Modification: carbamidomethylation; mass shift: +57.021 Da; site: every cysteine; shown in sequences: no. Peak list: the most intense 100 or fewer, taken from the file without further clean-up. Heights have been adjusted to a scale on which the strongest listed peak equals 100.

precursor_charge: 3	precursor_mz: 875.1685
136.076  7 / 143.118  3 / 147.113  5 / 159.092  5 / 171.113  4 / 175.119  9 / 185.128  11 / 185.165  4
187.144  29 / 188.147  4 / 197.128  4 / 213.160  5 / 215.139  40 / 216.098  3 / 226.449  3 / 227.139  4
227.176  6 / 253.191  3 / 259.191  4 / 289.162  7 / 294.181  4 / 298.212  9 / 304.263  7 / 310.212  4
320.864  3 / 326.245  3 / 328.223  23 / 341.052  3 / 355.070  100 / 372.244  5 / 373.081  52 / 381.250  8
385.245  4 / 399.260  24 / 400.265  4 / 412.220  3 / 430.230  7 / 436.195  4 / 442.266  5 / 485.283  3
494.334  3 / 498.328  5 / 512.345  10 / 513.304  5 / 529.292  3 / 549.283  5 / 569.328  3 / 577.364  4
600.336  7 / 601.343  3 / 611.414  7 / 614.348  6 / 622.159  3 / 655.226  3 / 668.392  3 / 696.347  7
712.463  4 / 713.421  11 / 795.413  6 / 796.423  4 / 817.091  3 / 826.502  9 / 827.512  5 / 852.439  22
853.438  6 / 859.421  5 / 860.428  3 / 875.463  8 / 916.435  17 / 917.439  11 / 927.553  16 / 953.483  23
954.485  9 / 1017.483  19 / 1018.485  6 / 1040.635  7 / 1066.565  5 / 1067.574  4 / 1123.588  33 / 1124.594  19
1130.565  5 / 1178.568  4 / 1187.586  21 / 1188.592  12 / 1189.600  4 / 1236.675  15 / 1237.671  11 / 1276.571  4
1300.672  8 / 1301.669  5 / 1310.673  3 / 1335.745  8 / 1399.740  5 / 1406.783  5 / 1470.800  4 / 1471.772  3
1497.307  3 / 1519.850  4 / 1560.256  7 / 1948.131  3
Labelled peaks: 175.119 (y1 +R); 289.162 (y2 +N); 436.195 (y3 +M(+15.99)); 549.283 (y4 +L); 696.347 (y5 +F); 859.421 (y6 +Y); 916.435 (y7 +G); 1017.483 (y8 +T); 1130.565 (y9 +I); 1187.586 (y10 +G); 1300.672 (y11 +L); 1399.740 (y12 +V); 215.139 (b2 +TL); 328.223 (b3 +I); 399.260 (b4 +A); 512.345 (b5 +L); 611.414 (b6 +V); 712.463 (b7 +T); 927.553 (b10 +SGA); 1040.635 (b11 +L); 485.283 (y4-CH4SO); 795.413 (y6-CH4SO); 852.439 (y7-CH4SO); 953.483 (y8-CH4SO); 1066.565 (y9-CH4SO); 1123.588 (y10-CH4SO); 1236.675 (y11-CH4SO); 1335.745 (y12-CH4SO); 1406.783 (y13-CH4SO); 197.128 (b2-H2O); 310.212 (b3-H2O); 381.250 (b4-H2O); 494.334 (b5-H2O); 187.144 (a2); 216.098 (SGA internal); 298.212 (LIA internal); 385.245 (ALVT internal); 136.076 (imm. Y); 188.147 (a2 13C); 400.265 (b4 13C); 796.423 (y6-CH4SO 13C); 853.438 (y7-CH4SO 13C); 860.428 (y6 13C); 917.439 (y7 13C); 954.485 (y8-CH4SO 13C); 1018.485 (y8 13C); 1067.574 (y9-CH4SO 13C); 1124.594 (y10-CH4SO 13C); 1188.592 (y10 13C); 1189.600 (y10 13C2); 1237.671 (y11-CH4SO 13C); 1301.669 (y11 13C)
Suggested sequence: TLIALVTSGALLAVLGITGYFLM(+15.99)NR
Confidence in the match: 99%
Modified residues: oxidation on M23; Chemical formula: C121H203N29O33S; Explained intensity: 59%; Cleavages seen: 20 of 24; Species: Homo sapiens; Measured neutral mass: 2622.484 Da; Order not fixed by the main ion series: T1-L2, S8-A10, L12-A13

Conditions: Organism of origin: Homo sapiens. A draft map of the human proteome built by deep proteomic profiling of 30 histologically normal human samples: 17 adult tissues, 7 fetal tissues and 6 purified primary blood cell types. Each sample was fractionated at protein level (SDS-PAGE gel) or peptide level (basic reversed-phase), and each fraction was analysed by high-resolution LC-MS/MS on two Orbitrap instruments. Conditions of this sample: clinical group: histologically normal; time: fetal; material: heart; extract: SDS-PAGE gel protein fractionation; method: gel fractionation, LTQ Orbitrap Velos; fraction: 11. Cleavage enzyme: trypsin. Tandem mass spectra were obtained by HCD.